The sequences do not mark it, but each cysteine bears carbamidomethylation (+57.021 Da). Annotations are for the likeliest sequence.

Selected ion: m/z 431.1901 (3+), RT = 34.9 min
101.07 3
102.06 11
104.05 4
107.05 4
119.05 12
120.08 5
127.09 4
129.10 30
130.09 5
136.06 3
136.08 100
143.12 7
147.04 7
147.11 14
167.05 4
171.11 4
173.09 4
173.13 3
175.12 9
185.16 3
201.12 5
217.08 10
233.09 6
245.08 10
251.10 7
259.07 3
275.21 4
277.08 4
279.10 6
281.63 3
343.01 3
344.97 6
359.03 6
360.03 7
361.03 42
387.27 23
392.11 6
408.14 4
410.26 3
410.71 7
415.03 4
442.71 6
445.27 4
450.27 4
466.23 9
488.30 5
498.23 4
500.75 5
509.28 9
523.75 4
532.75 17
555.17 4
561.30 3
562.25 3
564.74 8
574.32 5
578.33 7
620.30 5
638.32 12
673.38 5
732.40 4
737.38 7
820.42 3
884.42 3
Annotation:
147.11 y_1 +K
275.21 y_2 +K
509.28 y_4 +SM[Oxidation]
638.32 y_5 +E
737.38 y_6 +V
884.42 y_7 +M[Oxidation]
442.71 y_7^2
564.74 y_9^2 +DE
279.10 b_2 +YD
408.14 b_3 +E
555.17 b_4 +M[Oxidation]
129.10 y_1-H2O
130.09 y_1-NH3
445.27 y_4-CH4SO
574.32 y_5-CH4SO
620.30 y_5-H2O
673.38 y_6-CH4SO
820.42 y_7-CH4SO
410.71 y_7-CH4SO^2
498.23 y_8-H2O^2
532.75 y_9-CH4SO^2
251.10 a_2
392.11 internal DEM[Oxidation]
102.06 Imm-E
104.05 Imm-M
136.08 Imm-Y
Sequence: YDEM[Oxidation]VESM[Oxidation]KK (99%)
Modifications: oxidation on M4 and oxidation on M8
Theoretical neutral mass: 1290.5472 Da
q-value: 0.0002
Measured neutral mass: 1290.548 Da
Residues whose order the peaks leave open: S7-M8

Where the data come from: The analysed material came from Marchantia polymorpha. Sample details: run type: fraction series; material: thallus with rhizoids; pooled conditions: Tak-1, Tak-2, Mpfer-1, Mpmri-1; extract: strong cation exchange fractionation; fraction: SCX fraction 6. Peptides were generated by digestion with trypsin. Peptides were fragmented with HCD and the spectra were recorded on Q Exactive Plus.